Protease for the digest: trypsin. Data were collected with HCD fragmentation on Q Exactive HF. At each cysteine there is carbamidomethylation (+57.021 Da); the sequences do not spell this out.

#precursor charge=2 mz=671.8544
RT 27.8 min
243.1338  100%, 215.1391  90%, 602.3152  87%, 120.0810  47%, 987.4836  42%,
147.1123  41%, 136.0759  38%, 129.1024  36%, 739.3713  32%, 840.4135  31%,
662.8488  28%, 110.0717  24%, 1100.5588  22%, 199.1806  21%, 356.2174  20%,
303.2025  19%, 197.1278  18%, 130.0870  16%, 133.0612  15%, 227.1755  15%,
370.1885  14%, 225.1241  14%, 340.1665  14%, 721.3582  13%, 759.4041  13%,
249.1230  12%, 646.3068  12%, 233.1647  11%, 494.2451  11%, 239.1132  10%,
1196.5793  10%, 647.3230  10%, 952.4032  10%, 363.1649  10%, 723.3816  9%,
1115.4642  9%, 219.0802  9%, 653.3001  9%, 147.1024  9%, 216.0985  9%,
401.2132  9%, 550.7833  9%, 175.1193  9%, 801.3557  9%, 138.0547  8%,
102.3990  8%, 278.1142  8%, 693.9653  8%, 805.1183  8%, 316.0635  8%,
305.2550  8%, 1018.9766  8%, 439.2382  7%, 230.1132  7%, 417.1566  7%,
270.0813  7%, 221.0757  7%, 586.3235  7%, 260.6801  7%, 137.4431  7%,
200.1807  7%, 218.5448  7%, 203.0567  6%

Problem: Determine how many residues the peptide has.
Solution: A total of 12 residues.

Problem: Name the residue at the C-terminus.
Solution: Lysine (K)

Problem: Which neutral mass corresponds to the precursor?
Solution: Neutral mass: 1341.694 Da; formula: (m/z − 1.00728) × 2.

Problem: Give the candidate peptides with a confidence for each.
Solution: ELIFTHPSDGVK - confident, 99%

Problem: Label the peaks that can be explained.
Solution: 243.13 b2, 215.14 a2, 602.32 y6, 120.08 Imm-F, 987.48 y9, 147.11 y1, 129.10 y1-H2O, 739.37 y7, 840.41 y8, 662.85 parent-H2O 2+, 110.07 Imm-H, 1100.56 y10, 199.18 int. LI-CO, 356.22 b3, 303.20 y3, 130.09 y1-NH3, 227.18 int. LI, 370.19 y7 2+, 225.12 b2-H2O, 721.36 y7-H2O, 249.12 int. FT, 494.25 y9 2+, 239.11 int. TH, 1196.58 b11, 723.38 b6-H2O, 550.78 y10 2+, 586.32 b5-H2O

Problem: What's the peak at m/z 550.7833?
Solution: The peak at m/z 550.7833 belongs to y10 2+, i.e. the last 10 residues (IFTHPSDGVK), charge 2+.

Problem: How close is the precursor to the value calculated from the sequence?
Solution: The theoretical m/z is 671.8537, which gives an error of +1.0 ppm.